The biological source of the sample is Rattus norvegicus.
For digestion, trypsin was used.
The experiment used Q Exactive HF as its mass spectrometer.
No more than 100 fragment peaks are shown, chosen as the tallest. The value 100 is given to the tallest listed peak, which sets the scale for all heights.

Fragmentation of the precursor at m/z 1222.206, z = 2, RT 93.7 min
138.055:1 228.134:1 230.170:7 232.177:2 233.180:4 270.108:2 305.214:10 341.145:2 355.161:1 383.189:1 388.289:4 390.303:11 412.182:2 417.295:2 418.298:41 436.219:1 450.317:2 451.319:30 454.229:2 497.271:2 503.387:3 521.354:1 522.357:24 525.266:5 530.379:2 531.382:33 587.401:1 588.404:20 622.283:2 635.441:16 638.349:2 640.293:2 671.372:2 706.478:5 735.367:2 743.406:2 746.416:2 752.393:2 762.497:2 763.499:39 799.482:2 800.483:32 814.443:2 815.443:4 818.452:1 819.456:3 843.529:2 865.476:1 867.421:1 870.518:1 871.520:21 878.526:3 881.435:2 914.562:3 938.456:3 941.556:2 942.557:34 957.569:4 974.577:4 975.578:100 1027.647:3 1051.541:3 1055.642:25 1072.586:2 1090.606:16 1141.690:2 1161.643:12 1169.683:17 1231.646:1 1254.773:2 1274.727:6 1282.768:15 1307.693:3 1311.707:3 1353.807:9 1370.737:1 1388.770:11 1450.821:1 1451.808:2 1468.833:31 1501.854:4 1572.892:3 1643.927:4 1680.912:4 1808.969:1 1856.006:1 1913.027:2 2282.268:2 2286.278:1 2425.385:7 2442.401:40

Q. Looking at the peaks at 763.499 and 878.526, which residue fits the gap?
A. The gap comes to 115.027. The residue that fits is aspartate (D), residue mass 115.027.

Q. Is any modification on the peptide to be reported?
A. Yes. Mods: a TMTpro tag on the N-terminus and a TMTpro tag on K19.

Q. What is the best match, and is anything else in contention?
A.
- (tmtpro)-LLGPDAAINLADPDGALAK(tmtpro) - very strong, 99%

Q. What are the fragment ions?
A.
228.134: int IN
270.108: int GPD
305.214: tag ion
341.145: int GPDA
355.161: int PDAA
383.189: int LGPD
390.303: a1
418.298: b1
451.319: y1
454.229: int PDGAL
503.387: a2
522.357: y2
525.266: int PDGALA
531.382: b2
588.404: b3
635.441: y3
706.478: y4
763.499: y5
800.483: b5
843.529: a6
871.520: b6
878.526: y6
914.562: a7
942.557: b7
957.569: y7-H2O
975.578: y7
1027.647: a8
1055.642: b8
1072.586: y8-H2O
1090.606: y8
1141.690: a9
1161.643: y9
1169.683: b9
1254.773: a10
1274.727: y10
1282.768: b10
1353.807: b11
1388.770: y11
1450.821: b12-H2O
1451.808: b12-NH3
1468.833: b12
1501.854: y12
1572.892: y13
1643.927: y14
1680.912: b14
1808.969: b16
1856.006: y16
1913.027: y17

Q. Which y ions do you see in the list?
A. y1, y2, y3, y4, y5, y6, y7, y8, y9, y10, y11, y12, y13, y14, y16 and y17.